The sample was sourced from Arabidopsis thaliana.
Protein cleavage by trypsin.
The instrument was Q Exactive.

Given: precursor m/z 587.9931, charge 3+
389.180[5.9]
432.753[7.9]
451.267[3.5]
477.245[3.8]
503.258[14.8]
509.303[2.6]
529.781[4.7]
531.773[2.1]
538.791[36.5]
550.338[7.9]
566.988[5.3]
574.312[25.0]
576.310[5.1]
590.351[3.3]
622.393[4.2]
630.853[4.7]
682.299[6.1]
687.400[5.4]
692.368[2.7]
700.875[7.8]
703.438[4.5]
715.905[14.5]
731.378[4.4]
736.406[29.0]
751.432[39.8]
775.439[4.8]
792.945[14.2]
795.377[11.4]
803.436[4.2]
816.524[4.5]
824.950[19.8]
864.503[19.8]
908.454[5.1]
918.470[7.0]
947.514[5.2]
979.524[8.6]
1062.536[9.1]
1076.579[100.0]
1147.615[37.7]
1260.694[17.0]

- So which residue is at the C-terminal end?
  That is arginine (R).

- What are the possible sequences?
  IM(+15.99)AGLLAPDKGEVYIR (prob. 0.99)

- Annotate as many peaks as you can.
  y3 (451.27); y4 (550.34); y6 (736.41); y7 (864.50); y7^2+ (432.75); y8 (979.52); y9 (1076.58); y9^2+ (538.79); y10 (1147.62); y10^2+ (574.31); y11 (1260.69); y11^2+ (630.85); y12^2+ (687.40); y13^2+ (715.91); y14^2+ (751.43); y15^2+ (824.95); b4 (389.18); y9-H2O^2+ (529.78); y15-CH4SO^2+ (792.95); b7-CH4SO (622.39)

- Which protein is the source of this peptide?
  Protein TRIGALACTOSYLDIACYLGLYCEROL 3, chloroplastic (TGD3, Q9AT00), residues 129 to 144 (other genes whose proteins hold it: 2).

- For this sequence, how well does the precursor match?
  The deviation from the calculated m/z of 587.9904 is +4.5 ppm.

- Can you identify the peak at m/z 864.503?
  The signal at m/z 864.503 corresponds to y7, namely the last 7 residues (KGEVYIR), charge 1+.